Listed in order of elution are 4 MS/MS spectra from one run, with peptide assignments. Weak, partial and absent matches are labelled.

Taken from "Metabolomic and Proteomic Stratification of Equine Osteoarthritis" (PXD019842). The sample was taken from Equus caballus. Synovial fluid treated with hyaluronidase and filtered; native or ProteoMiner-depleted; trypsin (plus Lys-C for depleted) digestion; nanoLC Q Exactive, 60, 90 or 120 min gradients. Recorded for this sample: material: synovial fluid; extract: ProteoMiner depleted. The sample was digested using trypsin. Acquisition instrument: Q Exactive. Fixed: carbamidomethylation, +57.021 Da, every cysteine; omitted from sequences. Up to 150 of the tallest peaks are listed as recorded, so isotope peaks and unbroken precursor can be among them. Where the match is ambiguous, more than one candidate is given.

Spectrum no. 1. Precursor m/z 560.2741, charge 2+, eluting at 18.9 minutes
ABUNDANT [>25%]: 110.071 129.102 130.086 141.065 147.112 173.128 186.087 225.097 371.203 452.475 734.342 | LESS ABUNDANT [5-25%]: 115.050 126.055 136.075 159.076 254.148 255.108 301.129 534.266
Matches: {"GGASLAEYHSK": 0.99}
Formula: C48H74N14O17 | Protein match: Apolipoprotein A-I (APOA1, A0A9L0RR06) | Order not shown by the fragments: S4-L5, A6-E7, H9-S10
Matched peaks:
- 110.07: H immonium
- 115.05: b2
- 129.10: y1-H2O
- 130.09: y1-NH3
- 136.08: Y immonium
- 141.07: internal AS-H2O
- 147.11: y1
- 159.08: internal AS
- 186.09: b3
- 225.10: internal HS
- 255.11: b4-H2O
- 301.13: internal YH
- 371.20: y3
- 534.27: y4
- 734.34: y6

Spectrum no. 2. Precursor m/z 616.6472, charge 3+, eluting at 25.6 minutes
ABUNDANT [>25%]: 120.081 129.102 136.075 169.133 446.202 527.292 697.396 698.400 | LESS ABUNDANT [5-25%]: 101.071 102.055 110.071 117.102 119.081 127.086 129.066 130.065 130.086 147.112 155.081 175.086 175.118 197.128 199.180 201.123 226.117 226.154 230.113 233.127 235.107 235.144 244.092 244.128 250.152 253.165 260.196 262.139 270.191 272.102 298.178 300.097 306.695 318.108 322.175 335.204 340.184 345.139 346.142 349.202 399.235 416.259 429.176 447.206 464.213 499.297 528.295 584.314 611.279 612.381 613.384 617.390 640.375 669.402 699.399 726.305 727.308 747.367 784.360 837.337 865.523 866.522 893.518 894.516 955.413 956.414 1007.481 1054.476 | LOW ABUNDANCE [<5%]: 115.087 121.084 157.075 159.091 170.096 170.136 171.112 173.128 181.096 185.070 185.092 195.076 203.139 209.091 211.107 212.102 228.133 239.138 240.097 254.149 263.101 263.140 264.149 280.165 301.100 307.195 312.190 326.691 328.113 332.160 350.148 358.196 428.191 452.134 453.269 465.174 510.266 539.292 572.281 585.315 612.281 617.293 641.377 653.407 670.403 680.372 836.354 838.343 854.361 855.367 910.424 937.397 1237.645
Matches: {"LREQLGPVTQDFW[Oxidation]DK": 0.90}
Formula: C83H126N22O26 | Protein match: Apolipoprotein A-I (APOA1, A0A9L0RR06) | Order not shown by the fragments: L1-R2
Matched peaks:
- 101.07: Q immonium
- 102.06: E immonium
- 120.08: F immonium
- 121.08: F immonium M+1
- 127.09: b2-NH3^2
- 129.10: y1-H2O
- 130.09: y1-NH3
- 147.11: y1
- 155.08: internal GP
- 159.09: W immonium
- 169.13: internal PV-CO
- 170.14: internal PV-CO M+1
- 171.11: internal LG
- 173.13: internal VT-CO
- 197.13: internal PV
- 201.12: internal VT
- 212.10: internal TQ-H2O
- 230.11: internal TQ
- 235.11: internal DF-CO
- 244.09: internal QD
- 244.13: y2-H2O
- 253.17: b2-NH3
- 254.15: internal GPV
- 262.14: y2
- 263.10: internal DF
- 263.14: y2 M+1
- 264.15: b4^2
- 270.19: b2
- 318.11: internal W[Oxidation]D
- 345.14: internal TQD
- 346.14: internal TQD M+1
- 349.20: b6^2
- 350.15: internal FW[Oxidation]
- 399.24: b3
- 446.20: y3-H2O
- 447.21: y3-H2O M+1
- 464.21: y3
- 465.17: internal DFW[Oxidation]
- 499.30: a4
- 510.27: b4-NH3
- 527.29: b4
- 528.30: b4 M+1
- 611.28: y4
- 612.28: y4 M+1
- 612.38: a5
- 613.38: a5 M+1
- 640.38: b5
- 641.38: b5 M+1
- 669.40: a6
- 670.40: a6 M+1
- 680.37: b6-NH3
- 697.40: b6
- 698.40: b6 M+1
- 699.40: b6 M+2
- 726.31: y5
- 727.31: y5 M+1
- 836.35: y6-H2O
- 837.34: y6-NH3
- 838.34: y6-NH3 M+1
- 854.36: y6
- 855.37: y6 M+1
- 865.52: a8
- 866.52: a8 M+1
- 893.52: b8
- 894.52: b8 M+1
- 937.40: y7-H2O
- 955.41: y7
- 956.41: y7 M+1
- 1054.48: y8
- 1237.65: b11

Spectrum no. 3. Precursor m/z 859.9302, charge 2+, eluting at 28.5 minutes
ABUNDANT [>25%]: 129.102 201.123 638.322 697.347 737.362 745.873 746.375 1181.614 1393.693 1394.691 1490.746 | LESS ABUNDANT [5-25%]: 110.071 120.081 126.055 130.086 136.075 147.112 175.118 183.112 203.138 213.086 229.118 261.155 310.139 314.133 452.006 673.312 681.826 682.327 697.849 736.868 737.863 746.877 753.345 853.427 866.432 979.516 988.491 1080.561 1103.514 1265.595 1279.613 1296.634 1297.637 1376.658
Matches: {"DLPPDTTLLDLQNNK with a sodium ion in place of a proton (+21.982 Da); the site is not settled": 0.90}
Protein match: Decorin (DCN, O46542)
Matched peaks:
- 129.10: y1-H2O
- 130.09: y1-NH3
- 147.11: y1
- 201.12: a2
- 213.09: internal PD
- 229.12: b2
- 261.16: y2
- 310.14: internal PPD
- 314.13: internal PDT
- 697.35: y12^2
- 697.85: y12^2 M+1
- 736.87: y13-H2O^2
- 737.36: y13-NH3^2
- 737.86: y13-NH3^2 M+1
- 745.87: y13^2
- 746.38: y13^2 M+1
- 746.88: y13^2 M+2
- 753.35: y6
- 853.43: b8
- 866.43: y7
- 979.52: y8
- 1080.56: y9
- 1103.51: b10
- 1181.61: y10
- 1279.61: y11-NH3
- 1296.63: y11
- 1297.64: y11 M+1
- 1376.66: y12-NH3
- 1393.69: y12
- 1394.69: y12 M+1
- 1490.75: y13

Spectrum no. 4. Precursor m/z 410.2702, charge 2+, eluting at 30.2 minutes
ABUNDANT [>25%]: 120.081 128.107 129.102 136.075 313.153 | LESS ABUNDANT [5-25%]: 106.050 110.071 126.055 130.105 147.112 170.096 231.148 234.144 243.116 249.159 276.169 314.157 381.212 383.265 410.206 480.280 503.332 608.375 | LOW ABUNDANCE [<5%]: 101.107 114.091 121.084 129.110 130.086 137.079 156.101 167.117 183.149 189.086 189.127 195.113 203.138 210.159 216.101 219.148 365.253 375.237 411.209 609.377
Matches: {"LLIVFSK": 0.80}
Matched peaks:
- 101.11: K immonium
- 120.08: F immonium
- 121.08: F immonium M+1
- 129.10: y1-H2O
- 130.09: y1-NH3
- 130.11: y1-H2O M+1
- 147.11: y1
- 234.14: y2
- 381.21: y3
- 480.28: y4